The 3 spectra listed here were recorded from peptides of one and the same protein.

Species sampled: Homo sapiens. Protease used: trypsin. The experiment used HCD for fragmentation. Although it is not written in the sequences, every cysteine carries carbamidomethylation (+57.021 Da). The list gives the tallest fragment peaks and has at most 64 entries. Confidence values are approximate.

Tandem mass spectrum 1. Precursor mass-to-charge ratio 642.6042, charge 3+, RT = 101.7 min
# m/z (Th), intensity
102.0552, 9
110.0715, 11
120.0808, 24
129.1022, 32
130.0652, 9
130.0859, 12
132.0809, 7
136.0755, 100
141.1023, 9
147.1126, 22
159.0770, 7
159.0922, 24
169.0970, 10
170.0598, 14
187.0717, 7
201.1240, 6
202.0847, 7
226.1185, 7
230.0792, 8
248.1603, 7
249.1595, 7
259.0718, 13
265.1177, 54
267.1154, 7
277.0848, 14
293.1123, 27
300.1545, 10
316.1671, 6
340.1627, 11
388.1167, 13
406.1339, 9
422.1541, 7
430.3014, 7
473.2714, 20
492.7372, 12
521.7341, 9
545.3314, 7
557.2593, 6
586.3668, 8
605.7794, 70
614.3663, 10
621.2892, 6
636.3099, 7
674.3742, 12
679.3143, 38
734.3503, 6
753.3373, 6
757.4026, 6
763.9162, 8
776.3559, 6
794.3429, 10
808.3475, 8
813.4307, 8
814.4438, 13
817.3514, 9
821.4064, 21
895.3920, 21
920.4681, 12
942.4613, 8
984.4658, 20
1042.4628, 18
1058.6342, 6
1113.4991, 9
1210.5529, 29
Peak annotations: y1 (147.1126); y5 (679.3143); y5++ (340.1627); y6 (794.3429); y7 (895.3920); y8 (1042.4628); y8++ (521.7341); y9 (1113.4991); y10 (1210.5529); y10++ (605.7794); y13++ (817.3514); b2 (293.1123); b3 (422.1541); y1-H2O (129.1022); y1-NH3 (130.0859); y13-H2O++ (808.3475); a2 (265.1177); PA-CO internal (141.1023); PA internal (169.0970); EM(ox)-H2O internal (259.0718); EM(ox) internal (277.0848); FPA internal (316.1671); immonium E (102.0552); immonium F (120.0808); immonium Y (136.0755)
Interpretation: YEEM(ox)FPAFTDSRECK
Match confidence: secure

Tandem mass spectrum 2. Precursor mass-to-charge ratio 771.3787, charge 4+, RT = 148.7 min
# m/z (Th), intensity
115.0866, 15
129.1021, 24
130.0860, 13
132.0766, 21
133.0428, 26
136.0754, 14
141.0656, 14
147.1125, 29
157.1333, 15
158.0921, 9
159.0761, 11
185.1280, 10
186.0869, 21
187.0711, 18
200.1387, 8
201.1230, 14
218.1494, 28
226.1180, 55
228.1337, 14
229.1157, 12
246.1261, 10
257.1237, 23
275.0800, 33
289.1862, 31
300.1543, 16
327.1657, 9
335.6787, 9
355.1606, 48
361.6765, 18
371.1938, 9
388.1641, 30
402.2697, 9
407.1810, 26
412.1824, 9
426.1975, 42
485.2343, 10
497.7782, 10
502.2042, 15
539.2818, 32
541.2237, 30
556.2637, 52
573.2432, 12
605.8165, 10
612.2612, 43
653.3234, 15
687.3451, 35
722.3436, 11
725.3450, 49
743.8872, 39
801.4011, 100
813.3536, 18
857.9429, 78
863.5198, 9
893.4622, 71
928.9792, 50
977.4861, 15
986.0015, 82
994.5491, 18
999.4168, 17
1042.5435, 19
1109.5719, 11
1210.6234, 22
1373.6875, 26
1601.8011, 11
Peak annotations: y1 (147.1125); y2 (218.1494); y3 (289.1862); y4 (402.2697); y9 (994.5491); y9++ (497.7782); y10 (1109.5719); y11 (1210.6234); y11++ (605.8165); y12 (1373.6875); y12++ (687.3451); y13++ (743.8872); y14 (1601.8011); y14++ (801.4011); y15++ (857.9429); y16++ (893.4622); y17++ (928.9792); y18++ (986.0015); y19++ (1042.5435); b2 (187.0711); b4 (412.1824); b5 (541.2237); b6 (612.2612); b7 (725.3450); b9 (999.4168); y1-H2O (129.1021); y1-NH3 (130.0860); y2-H2O (200.1387); y2-NH3 (201.1230); y18-NH3++ (977.4861); a2 (159.0761); AI-CO internal (157.1333); NA-CO internal (158.0921); AI internal (185.1280); NA internal (186.0869); PQ internal (226.1180); IN internal (228.1337); ID internal (229.1157); NAA internal (257.1237); NC internal (275.0800); AID internal (300.1543); PQE internal (355.1606); AAID internal (371.1938); INC internal (388.1641); PQEA internal (426.1975); NCLN internal (502.2042); PQEAI internal (539.2818); PQEAIN internal (653.3234); immonium C(cam) (133.0428); immonium Y (136.0754)
Interpretation: ADPQEAINCLNAAIDIYTDMGRFTIAAK
Match confidence: secure

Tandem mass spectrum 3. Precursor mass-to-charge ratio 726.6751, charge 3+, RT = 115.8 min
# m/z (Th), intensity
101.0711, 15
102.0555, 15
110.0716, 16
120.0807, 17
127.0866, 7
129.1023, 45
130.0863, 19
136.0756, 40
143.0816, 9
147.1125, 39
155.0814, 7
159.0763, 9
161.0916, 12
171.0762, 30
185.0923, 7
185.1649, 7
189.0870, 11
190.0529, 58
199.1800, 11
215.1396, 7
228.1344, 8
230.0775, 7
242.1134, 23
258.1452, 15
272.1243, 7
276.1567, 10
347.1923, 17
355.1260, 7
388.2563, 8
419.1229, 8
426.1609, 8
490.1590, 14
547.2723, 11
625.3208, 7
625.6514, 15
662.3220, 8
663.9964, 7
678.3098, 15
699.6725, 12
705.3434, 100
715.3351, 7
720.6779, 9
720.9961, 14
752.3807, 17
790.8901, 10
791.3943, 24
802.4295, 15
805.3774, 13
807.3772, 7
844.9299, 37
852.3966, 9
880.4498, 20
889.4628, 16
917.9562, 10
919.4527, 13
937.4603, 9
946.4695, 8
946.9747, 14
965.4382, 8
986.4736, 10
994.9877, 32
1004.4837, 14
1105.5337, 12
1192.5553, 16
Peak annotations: y1 (147.1125); y2 (276.1567); y3 (347.1923); y5 (547.2723); y6 (678.3098); y7 (791.3943); y8 (919.4527); y13++ (752.3807); y15++ (844.9299); y16++ (880.4498); y17+++ (625.3208); y18++ (994.9877); b1 (190.0529); b3 (419.1229); b4 (490.1590); y1-H2O (129.1023); y1-NH3 (130.0863); y2-H2O (258.1452); y18-NH3++ (986.4736); b3-CH4SO (355.1260); b4-CH4SO (426.1609); b14-H2O++ (807.3772); p-CH4SO+++ (705.3434); p-H2O+++ (720.6779); p-NH3+++ (720.9961); AEA internal (272.1243); immonium Q (101.0711); immonium E (102.0555); y17+++ 13C (625.6514)
Interpretation: (ac)-M(ox)DNAGKEREAVQLMAEAEK
Match confidence: secure
Further peaks fit a co-eluting peptide: TSASTDSPWMGLAK, charge 2, m/z 726.34; its peaks: b2 (189.0870); y4 (388.2563); y7 (802.4295); y8 (889.4628); y9 (1004.4837); y10 (1105.5337)

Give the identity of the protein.
Beta-soluble NSF attachment protein (NAPB, Q9H115).

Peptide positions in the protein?
MDNAGKEREAVQLMAEAEK (1-19), ADPQEAINCLNAAIDIYTDMGRFTIAAK (95-122), YEEMFPAFTDSRECK (228-242).

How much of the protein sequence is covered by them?
21% of the sequence (62 out of 298 residues).